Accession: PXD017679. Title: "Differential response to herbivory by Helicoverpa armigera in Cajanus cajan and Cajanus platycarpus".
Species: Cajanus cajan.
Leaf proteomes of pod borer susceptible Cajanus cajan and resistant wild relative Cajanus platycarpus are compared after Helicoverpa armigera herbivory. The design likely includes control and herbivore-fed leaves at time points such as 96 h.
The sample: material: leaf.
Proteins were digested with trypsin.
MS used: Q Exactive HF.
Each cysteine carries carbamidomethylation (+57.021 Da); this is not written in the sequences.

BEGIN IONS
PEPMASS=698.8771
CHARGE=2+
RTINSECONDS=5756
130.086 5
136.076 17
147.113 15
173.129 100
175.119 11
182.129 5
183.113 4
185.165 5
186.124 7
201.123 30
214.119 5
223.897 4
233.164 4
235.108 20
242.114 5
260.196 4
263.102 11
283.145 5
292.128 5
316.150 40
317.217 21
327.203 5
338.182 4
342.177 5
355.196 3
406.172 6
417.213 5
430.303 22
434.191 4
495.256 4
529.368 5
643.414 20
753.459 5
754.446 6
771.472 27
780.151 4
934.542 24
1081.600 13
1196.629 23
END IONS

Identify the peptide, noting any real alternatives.
SLDFYQNVLGLK (0.99)

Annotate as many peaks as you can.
[(173.129, "a2"), (316.150, "b3"), (201.123, "b2"), (771.472, "y7"), (934.542, "y8"), (1196.629, "y10"), (430.303, "y4"), (317.217, "y3"), (235.108, "int(DF-CO)"), (643.414, "y6"), (136.076, "imm Y"), (147.113, "y1"), (1081.600, "y9"), (263.102, "int(DF)"), (186.124, "int(NV-CO)"), (754.446, "y7-NH3"), (406.172, "int(YQN)"), (214.119, "int(NV)"), (130.086, "y1-NH3"), (327.203, "int(NVL)"), (342.177, "int(QNV)"), (529.368, "y5"), (292.128, "int(YQ)"), (183.113, "b2-H2O"), (260.196, "y2")]

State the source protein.
VOC domain-containing protein (KK1_003835, A0A151SRX0), residues 64 to 75.

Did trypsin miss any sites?
No missed cleavages.

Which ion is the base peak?
What appears at m/z 173.129 is a2, namely the first 2 residues (SL), charge 1+, minus CO.

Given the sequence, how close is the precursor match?
Theory gives m/z 698.8772; the error is then -0.1 ppm.